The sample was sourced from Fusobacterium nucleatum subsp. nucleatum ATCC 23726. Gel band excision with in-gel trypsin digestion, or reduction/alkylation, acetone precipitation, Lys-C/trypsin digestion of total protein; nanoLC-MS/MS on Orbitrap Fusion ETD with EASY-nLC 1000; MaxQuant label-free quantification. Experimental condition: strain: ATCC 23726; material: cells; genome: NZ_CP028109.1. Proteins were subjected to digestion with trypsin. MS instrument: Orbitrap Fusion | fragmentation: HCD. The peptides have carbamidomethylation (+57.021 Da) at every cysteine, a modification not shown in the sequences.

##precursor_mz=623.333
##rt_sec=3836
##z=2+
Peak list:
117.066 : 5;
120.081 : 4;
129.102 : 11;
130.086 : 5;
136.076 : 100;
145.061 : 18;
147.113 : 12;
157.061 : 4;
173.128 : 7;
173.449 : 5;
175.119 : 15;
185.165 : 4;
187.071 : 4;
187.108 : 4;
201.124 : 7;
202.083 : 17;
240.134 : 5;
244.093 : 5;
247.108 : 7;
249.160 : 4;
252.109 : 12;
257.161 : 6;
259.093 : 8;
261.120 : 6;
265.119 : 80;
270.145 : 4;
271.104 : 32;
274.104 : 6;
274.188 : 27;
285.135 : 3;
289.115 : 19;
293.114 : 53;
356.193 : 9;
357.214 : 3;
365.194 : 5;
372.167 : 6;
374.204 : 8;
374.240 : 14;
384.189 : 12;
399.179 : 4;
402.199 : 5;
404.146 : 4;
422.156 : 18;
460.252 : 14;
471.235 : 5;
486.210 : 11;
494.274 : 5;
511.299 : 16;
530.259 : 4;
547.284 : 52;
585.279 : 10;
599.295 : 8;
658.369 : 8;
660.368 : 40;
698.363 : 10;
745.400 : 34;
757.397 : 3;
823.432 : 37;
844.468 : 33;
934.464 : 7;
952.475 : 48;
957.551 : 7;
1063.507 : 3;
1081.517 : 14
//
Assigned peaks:
a2 117.07
imm(F) 120.08
y1-H2O 129.10
y1-NH3 130.09
b2 145.06
y1 147.11
b3 202.08
a4 261.12
b4-H2O 271.10
b4 289.12
y3-NH3 357.21
internal-HNL 365.19
internal-SFH 372.17
a5 374.20
y3 374.24
b5-H2O 384.19
internal-FHN 399.18
b5 402.20
internal-VSFH 471.24
internal-SFHN 486.21
y4-NH3 494.27
y4 511.30
y5 658.37
y6 745.40
y7 844.47
y8 957.55
Hits:
1. SGGSIVSFHNLK (99%)
Modifications: none
Share of listed intensity explained: 32%
Cleavages seen: 9 of 11